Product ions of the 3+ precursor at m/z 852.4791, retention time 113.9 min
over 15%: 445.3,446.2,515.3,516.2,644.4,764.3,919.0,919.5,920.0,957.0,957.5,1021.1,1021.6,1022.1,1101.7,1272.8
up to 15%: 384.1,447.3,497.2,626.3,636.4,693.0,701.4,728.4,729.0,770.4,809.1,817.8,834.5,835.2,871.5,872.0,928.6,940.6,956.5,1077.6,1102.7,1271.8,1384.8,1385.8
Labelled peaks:
* 515.3 = y5+
* 1021.1 = b18++
* 516.2 = y5+ isotope
* 764.3 = b13++
* 957.0 = b17++
* 919.0 = b16-H2O++
* 644.4 = y6+
* 1101.7 = b8+
* 872.0 = b15++
* 728.4 = b12++
* 1271.8 = b10+
* 693.0 = b11++
* 1102.7 = b8+ isotope
* 626.3 = y6-H2O+
* 1384.8 = b11+
* 497.2 = y5-H2O+
* 701.4 = y7+
ID: (tmtpro)-LVDIGEAVGIIAAQSIGEPGTQL
Estimated confidence: 90%
Mods: a TMTpro tag on the N-terminus
Molecular formula: C107[13C]7H192N26[15N]2O37
Precursor mass error: -0.9 ppm
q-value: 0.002
Protein: DNA-directed RNA polymerase subunit beta' (rpoC, A0ABY3WDV2)
Species: Streptomyces formicae
Precursor neutral mass: 2554.415 Da
Specificity: one end was not made by the enzyme
Order taken from the database: L1-V8, G9-I10, Q14-S15, P19-L23

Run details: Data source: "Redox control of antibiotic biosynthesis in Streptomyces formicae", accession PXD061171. Species of origin: Streptomyces formicae. Conditions of this sample: material: whole-cell biomass; medium: SFM agar; time: 5 days growth. Digestion of the proteins employed trypsin. Spectra were recorded on Orbitrap Eclipse using CID fragmentation. MS2 resolution: low (0.5 m/z tolerance).